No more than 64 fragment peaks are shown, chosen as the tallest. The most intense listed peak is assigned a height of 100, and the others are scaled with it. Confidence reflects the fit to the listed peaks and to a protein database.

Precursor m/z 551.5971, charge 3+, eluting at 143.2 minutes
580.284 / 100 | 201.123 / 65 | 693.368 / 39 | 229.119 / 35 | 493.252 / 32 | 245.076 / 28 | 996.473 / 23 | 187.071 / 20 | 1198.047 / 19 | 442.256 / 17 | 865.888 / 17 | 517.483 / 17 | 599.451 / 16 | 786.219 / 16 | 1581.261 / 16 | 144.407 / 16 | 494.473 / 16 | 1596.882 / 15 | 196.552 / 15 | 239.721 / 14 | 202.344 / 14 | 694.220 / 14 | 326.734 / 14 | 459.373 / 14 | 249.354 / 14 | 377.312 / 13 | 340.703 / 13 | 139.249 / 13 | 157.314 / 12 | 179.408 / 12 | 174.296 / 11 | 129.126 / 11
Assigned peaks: 187.071 = AD internal | 201.123 = a2 | 229.119 = b2 | 245.076 = DE internal | 493.252 = y4 | 580.284 = y5 | 693.368 = y6 | 996.473 = y9
Best candidate: DLADELSSELSGNFR
Reliability: 0.90
Close rivals: n/a
Modified residues: none; Monoisotopic mass: 1651.7689 Da; Organism: Sparus aurata; Precursor neutral mass: 1651.769 Da; Order not fixed by the main ion series: D1-L2, A3-L6, S7-E9, G12-R15

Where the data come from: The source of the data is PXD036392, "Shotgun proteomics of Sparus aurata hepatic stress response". The biological source of the sample is Sparus aurata. The sample: material: liver; trial: hypoxia; time: 48 h. The digest was prepared with trypsin. Instrument: Q Exactive.